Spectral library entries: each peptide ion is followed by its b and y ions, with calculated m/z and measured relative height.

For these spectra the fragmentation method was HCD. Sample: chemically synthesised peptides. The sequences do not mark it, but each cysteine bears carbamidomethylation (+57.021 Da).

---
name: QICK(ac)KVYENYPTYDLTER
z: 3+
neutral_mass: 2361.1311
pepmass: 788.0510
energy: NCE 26
mz_values: [175.1190, 242.1499, 402.1806, 405.2092, 497.7456, 518.2933, 546.2813, 572.2861, 579.2773, 603.3028, 633.3203, 684.8345, 796.3835, 799.4495, 895.9334, 897.4312, 962.5128, 994.4840, 1061.0015, 1091.5554, 1117.5436, 1157.5474, 1205.5983, 1271.5902, 1368.6616, 1400.6328]
intensity_values: [2, 4, 3, 3, 48, 6, 2, 4, 7, 4, 8, 7, 13, 2, 2, 15, 2, 100, 10, 2, 1, 7, 3, 5, 3, 1]
ion: ["y1", "b2", "b3", "y3", "y8++", "y4", "b8++", "b4", "y9++", "b9++", "y5", "b10++", "y6", "b6", "y14++", "y7", "b7", "y8", "y16++", "b8", "y17++", "y9", "b9", "y10", "b10", "y11"]

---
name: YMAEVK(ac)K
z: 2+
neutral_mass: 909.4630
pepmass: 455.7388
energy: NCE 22
mz_values: [147.1128, 295.1111, 308.6869, 317.2183, 366.1482, 374.2071, 416.2867, 495.1908, 545.3293, 616.3665, 747.4069, 764.3647]
intensity_values: [4, 26, 1, 3, 4, 3, 6, 2, 10, 100, 17, 1]
ion: ["y1", "b2", "y5++", "y2", "b3", "y6++", "y3", "b4", "y4", "y5", "y6", "b6"]

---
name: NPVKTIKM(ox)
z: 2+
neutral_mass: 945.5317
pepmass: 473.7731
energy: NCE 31
mz_values: [166.0532, 212.1030, 294.1482, 311.1714, 368.2253, 407.2323, 416.7517, 508.2799, 636.3749, 735.4433, 832.4961]
intensity_values: [69, 14, 60, 26, 10, 10, 100, 33, 57, 26, 14]
ion: ["y1", "b2", "y2", "b3", "y6++", "y3", "y7++", "y4", "y5", "y6", "y7"]

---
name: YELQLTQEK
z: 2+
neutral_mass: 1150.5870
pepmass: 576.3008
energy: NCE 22
mz_values: [147.1128, 276.1554, 293.1132, 404.2140, 406.1973, 430.2478, 505.2617, 534.2559, 618.3457, 647.3399, 746.4043, 859.4883, 988.5309]
intensity_values: [5, 5, 100, 7, 17, 24, 24, 10, 26, 7, 24, 55, 5]
ion: ["y1", "y2", "b2", "y3", "b3", "y7++", "y4", "b4", "y5", "b5", "y6", "y7", "y8"]

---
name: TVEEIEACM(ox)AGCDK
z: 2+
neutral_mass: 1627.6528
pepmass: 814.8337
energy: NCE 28
mz_values: [147.1128, 201.1234, 262.1397, 330.1660, 422.1704, 459.2086, 479.1919, 529.1910, 550.2290, 572.2926, 585.7330, 697.2643, 701.3352, 714.7756, 772.3723, 857.2950, 928.3322, 1057.3748, 1170.4587, 1299.5013, 1428.5439]
intensity_values: [5, 64, 9, 27, 11, 55, 31, 2, 20, 9, 7, 20, 5, 5, 4, 42, 72, 100, 46, 28, 39]
ion: ["y1", "b2", "y2", "b3", "y3", "b4", "y4", "y9++", "y5", "b5", "y10++", "y6", "b6", "y12++", "b7", "y7", "y8", "y9", "y10", "y11", "y12"]

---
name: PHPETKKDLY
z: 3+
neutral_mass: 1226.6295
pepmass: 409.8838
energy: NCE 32
mz_values: [182.0812, 235.1190, 295.1652, 384.2185, 461.2143, 467.2431, 497.2662, 538.2871, 565.7957, 666.3821, 767.4298, 896.4724, 993.5251]
intensity_values: [46, 100, 4, 6, 2, 2, 25, 12, 8, 5, 9, 6, 5]
ion: ["y1", "b2", "y2", "y6++", "b4", "b8++", "y8++", "y4", "y9++", "y5", "y6", "y7", "y8"]

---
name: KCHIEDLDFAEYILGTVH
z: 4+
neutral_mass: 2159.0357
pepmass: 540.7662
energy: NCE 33
mz_values: [156.0768, 255.1452, 263.6528, 289.1329, 320.1949, 356.1928, 392.1763, 401.7265, 413.2143, 426.1918, 448.7184, 506.2318, 526.2984, 539.2759, 579.7661, 602.2906, 615.2846, 639.3824, 668.3185, 679.8059, 761.3376, 783.3454, 802.4457, 817.8796, 896.4294, 931.4883, 1011.4564, 1158.5248, 1229.5619, 1358.6045]
intensity_values: [100, 22, 9, 2, 3, 7, 3, 1, 75, 3, 4, 37, 70, 5, 41, 1, 51, 14, 3, 59, 13, 3, 4, 2, 3, 1, 10, 3, 3, 2]
ion: ["y1", "y2", "y5++", "b2", "y6++", "y3", "b6++", "y7++", "y4", "b3", "b7++", "b8++", "y5", "b4", "b9++", "b15+++", "b10++", "y6", "b5", "b11++", "b12++", "b6", "y7", "b13++", "b7", "y8", "b8", "b9", "b10", "b11"]

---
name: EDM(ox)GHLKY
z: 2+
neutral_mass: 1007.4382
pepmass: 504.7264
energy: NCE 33
mz_values: [182.0812, 245.0768, 280.6632, 309.1739, 310.1761, 382.6916, 392.1122, 414.1895, 423.2602, 440.2051, 560.3191, 586.1926, 617.3406, 699.2767, 764.3760, 827.3716, 879.4029]
intensity_values: [100, 13, 6, 7, 74, 20, 5, 18, 21, 11, 14, 15, 17, 13, 16, 13, 9]
ion: ["y1", "b2", "y4++", "y5++", "y2", "y6++", "b3", "b7++", "y3", "y7++", "y4", "b5", "y5", "b6", "y6", "b7", "y7"]

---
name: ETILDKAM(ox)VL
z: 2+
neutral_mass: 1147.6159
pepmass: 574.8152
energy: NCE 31
mz_values: [132.1019, 231.0975, 231.1703, 344.1816, 577.3378, 692.3647, 771.4247, 805.4488, 918.5328]
intensity_values: [31, 42, 24, 12, 21, 69, 10, 100, 44]
ion: ["y1", "b2", "y2", "b3", "y5", "y6", "b7", "y7", "y8"]

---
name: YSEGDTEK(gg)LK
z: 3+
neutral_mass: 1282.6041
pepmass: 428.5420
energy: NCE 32
mz_values: [147.1128, 251.1026, 251.6710, 260.1969, 366.7162, 380.1452, 424.2296, 437.1667, 502.3347, 552.1936, 631.3774, 653.2413, 732.4250, 847.4520, 904.4734, 1033.5160]
intensity_values: [46, 30, 1, 54, 4, 4, 3, 5, 100, 14, 38, 5, 26, 32, 47, 2]
ion: ["y1", "b2", "y3++", "y2", "y5++", "b3", "y6++", "b4", "y3", "b5", "y4", "b6", "y5", "y6", "y7", "y8"]

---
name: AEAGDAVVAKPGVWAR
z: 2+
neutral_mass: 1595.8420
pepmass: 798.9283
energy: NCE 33
mz_values: [175.1190, 201.0870, 246.1561, 272.1241, 329.1456, 432.2354, 442.7587, 444.1725, 492.2929, 515.2096, 531.3038, 541.8271, 577.3456, 588.3253, 614.2780, 634.8591, 663.3699, 685.3780, 698.8884, 713.3464, 763.4097, 784.3835, 813.4730, 884.5101, 983.5785, 1082.6470, 1153.6841, 1268.7109, 1325.7324, 1396.7695]
intensity_values: [8, 24, 3, 9, 2, 6, 2, 15, 5, 23, 1, 7, 13, 4, 21, 3, 7, 100, 19, 7, 3, 3, 32, 68, 77, 25, 11, 4, 6, 5]
ion: ["y1", "b2", "y2", "b3", "b4", "y3", "y8++", "b5", "y9++", "b6", "y4", "y10++", "y11++", "y5", "b7", "y12++", "y13++", "y6", "y14++", "b8", "y15++", "b9", "y7", "y8", "y9", "y10", "y11", "y12", "y13", "y14"]

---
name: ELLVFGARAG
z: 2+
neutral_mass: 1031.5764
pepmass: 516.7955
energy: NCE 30
mz_values: [243.1339, 289.6559, 303.1775, 356.2180, 374.2146, 431.2361, 455.2864, 578.3045, 602.3548, 677.3729, 790.4570]
intensity_values: [42, 2, 2, 22, 3, 34, 3, 100, 1, 46, 29]
ion: ["b2", "y6++", "y3", "b3", "y4", "y5", "b4", "y6", "b5", "y7", "y8"]

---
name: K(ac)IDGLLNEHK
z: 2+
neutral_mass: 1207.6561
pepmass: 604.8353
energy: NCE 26
mz_values: [147.1128, 284.1717, 284.1969, 399.2238, 413.2143, 456.2453, 463.2405, 519.7825, 527.2573, 531.7825, 569.3293, 640.3413, 682.4134, 753.4254, 810.4468, 925.4738, 1038.5579, 1062.5579]
intensity_values: [4, 6, 25, 15, 4, 6, 2, 1, 10, 2, 6, 15, 2, 4, 25, 100, 11, 4]
ion: ["y1", "y2", "b2", "b3", "y3", "b4", "y8++", "y9++", "y4", "b9++", "b5", "y5", "b6", "y6", "y7", "y8", "y9", "b9"]